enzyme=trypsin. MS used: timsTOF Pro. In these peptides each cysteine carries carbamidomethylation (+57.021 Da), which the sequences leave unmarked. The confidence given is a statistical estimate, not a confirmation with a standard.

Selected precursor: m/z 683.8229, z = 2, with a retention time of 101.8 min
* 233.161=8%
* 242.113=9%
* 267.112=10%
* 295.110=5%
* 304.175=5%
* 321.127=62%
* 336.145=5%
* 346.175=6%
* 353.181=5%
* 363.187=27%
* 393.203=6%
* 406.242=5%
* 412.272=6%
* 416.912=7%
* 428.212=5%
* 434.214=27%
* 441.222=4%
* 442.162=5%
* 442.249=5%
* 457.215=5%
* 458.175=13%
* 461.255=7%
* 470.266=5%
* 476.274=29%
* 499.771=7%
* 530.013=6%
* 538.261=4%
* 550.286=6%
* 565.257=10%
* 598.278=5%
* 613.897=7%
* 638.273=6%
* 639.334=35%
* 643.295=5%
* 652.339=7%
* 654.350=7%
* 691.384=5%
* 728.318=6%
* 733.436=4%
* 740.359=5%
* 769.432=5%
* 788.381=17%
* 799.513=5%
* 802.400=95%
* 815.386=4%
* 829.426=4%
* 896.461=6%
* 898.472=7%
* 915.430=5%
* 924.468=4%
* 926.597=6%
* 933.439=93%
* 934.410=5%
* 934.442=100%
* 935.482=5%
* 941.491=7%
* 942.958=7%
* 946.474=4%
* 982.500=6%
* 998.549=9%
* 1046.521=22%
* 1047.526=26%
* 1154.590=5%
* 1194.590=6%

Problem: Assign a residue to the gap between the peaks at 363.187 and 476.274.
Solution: It works out to 113.087, which fits leucine or isoleucine (L/I) (residue mass 113.084).

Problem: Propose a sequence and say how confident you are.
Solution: [Acetyl]-MFLMYYLSEK
Assignment confidence: 99%

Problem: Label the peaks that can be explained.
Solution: {"295.110": "int. MY", "321.127": "b2", "363.187": "y3", "434.214": "b3", "458.175": "int. MYY", "476.274": "y4", "565.257": "b4", "639.334": "y5", "728.318": "b5", "802.400": "y6", "915.430": "y7-H2O", "933.439": "y7", "934.442": "y7 isotope", "1046.521": "y8", "1047.526": "y8 isotope"}

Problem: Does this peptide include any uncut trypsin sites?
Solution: None.

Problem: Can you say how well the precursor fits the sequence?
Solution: Compared with the calculated m/z (683.8247), the error amounts to -2.7 ppm.

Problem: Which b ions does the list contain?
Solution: b2, b3, b4 and b5.

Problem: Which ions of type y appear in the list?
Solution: y3, y4, y5, y6, y7 and y8.